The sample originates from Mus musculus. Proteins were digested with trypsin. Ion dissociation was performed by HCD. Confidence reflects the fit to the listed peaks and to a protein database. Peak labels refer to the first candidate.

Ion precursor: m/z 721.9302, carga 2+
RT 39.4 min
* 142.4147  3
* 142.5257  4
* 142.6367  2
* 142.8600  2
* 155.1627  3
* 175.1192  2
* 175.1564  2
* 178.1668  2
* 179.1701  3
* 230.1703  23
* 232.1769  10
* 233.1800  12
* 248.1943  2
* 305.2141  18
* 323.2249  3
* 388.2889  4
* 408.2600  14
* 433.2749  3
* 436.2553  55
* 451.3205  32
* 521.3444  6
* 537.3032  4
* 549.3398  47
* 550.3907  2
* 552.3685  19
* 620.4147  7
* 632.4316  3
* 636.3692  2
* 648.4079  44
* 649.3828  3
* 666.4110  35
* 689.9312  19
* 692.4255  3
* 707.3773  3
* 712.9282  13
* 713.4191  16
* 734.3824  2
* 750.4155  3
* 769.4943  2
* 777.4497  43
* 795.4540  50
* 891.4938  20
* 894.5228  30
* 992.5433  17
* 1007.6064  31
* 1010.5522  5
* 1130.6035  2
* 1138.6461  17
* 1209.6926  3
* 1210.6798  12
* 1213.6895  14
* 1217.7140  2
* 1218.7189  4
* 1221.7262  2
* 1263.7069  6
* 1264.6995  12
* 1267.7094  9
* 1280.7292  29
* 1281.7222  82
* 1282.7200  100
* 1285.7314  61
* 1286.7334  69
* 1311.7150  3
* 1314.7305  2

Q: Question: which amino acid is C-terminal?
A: Lysine, written K.

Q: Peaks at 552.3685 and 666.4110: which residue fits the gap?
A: Taking the difference yields 114.0425, in agreement with asparagine (N), residue mass 114.0429.

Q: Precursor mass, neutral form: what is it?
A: 1441.846 Da; that is (m/z − 1.00728) times 2.

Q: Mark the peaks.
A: 451.3205 [y1 +K[+304.2071]], 552.3685 [y2 +T], 666.4110 [y3 +N], 795.4540 [y4 +E], 894.5228 [y5 +V], 1007.6064 [y6 +L], 436.2553 [b1 +[+304.2071]-M], 549.3398 [b2 +L], 648.4079 [b3 +V], 777.4497 [b4 +E], 891.4938 [b5 +N], 992.5433 [b6 +T], 649.3828 [y3-NH3], 408.2600 [a1], 521.3444 [a2], 620.4147 [a3], 712.9282 [precursor-H2O²⁺], 713.4191 [precursor-NH3²⁺], 305.2141 [tag ion]

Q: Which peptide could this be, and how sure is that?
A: {"[+304.2071]-MLVENTK[+304.2071]": 0.99}